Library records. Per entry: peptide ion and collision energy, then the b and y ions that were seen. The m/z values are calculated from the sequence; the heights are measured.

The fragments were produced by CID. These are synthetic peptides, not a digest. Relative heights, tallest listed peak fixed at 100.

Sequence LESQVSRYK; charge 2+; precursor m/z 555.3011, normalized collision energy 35
243.134[14] = b2
277.158[1] = y4++
310.176[5] = y2
330.166[4] = b3
390.722[5] = y6++
400.717[2] = b7++
434.238[100] = y7++
458.225[5] = b4
466.277[7] = y3
482.248[6] = b8++
498.759[16] = y8++
557.293[1] = b5
644.325[3] = b6
652.378[25] = y5
780.436[12] = y6
800.426[9] = b7
867.468[39] = y7
963.489[11] = b8
996.511[2] = y8

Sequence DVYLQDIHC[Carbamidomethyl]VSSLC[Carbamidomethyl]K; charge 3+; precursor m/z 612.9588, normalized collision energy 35
215.103[5] = b2
254.133[1] = y4++
307.143[1] = y2
347.184[1] = y6++
378.166[5] = b3
420.228[1] = y3
427.199[1] = y7++
491.250[4] = b4
495.728[7] = y8++
507.260[2] = y4
552.270[5] = y9++
572.758[1] = b9++
594.292[6] = y5
619.309[1] = b5
622.292[1] = b10++
665.808[4] = b11++
673.813[19] = y11++
693.360[1] = y6
709.324[1] = b12++
730.355[22] = y12++
734.336[2] = b6
765.867[1] = b13++
811.887[100] = y13++
845.882[1] = b14++
847.420[2] = b7
853.391[1] = y7
861.421[1] = y14++
984.479[1] = b8
990.450[1] = y8
1103.534[1] = y9
1144.509[1] = b9
1218.561[1] = y10
1243.578[1] = b10

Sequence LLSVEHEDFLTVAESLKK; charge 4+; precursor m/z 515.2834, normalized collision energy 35
147.113[1] = y1
159.113[1] = y4+++
194.650[1] = y3++
202.127[1] = y5+++
227.175[16] = b2
275.208[1] = y2
292.511[1] = y8+++
302.687[1] = y5++
314.207[1] = b3
330.206[1] = y9+++
338.205[1] = y6++
340.192[1] = b6++
387.740[1] = y7++
388.292[1] = y3
413.276[1] = b4
417.571[1] = y11+++
460.585[1] = y12+++
462.227[1] = b8++
475.324[2] = y4
494.806[1] = y9++
542.318[1] = b5
549.286[3] = y14+++
568.340[1] = y10++
592.303[1] = b10++
604.366[2] = y5
611.319[100] = y16+++
625.853[2] = y11++
638.007[1] = b17+++
675.404[4] = y6
679.377[1] = b6
690.374[3] = y12++
692.361[1] = b12++
727.880[1] = b13++
758.904[3] = y13++
774.472[1] = y7
792.401[1] = b14++
808.420[1] = b7
823.425[5] = y14++
835.917[1] = b15++
872.959[1] = y15++
875.520[1] = y8
892.459[1] = b16++
916.475[1] = y16++
923.447[1] = b8
956.507[1] = b17++
988.604[1] = y9
1070.515[1] = b9
1135.672[1] = y10
1183.599[1] = b10
1250.699[1] = y11
1284.647[1] = b11
1379.742[1] = y12
1383.715[1] = b12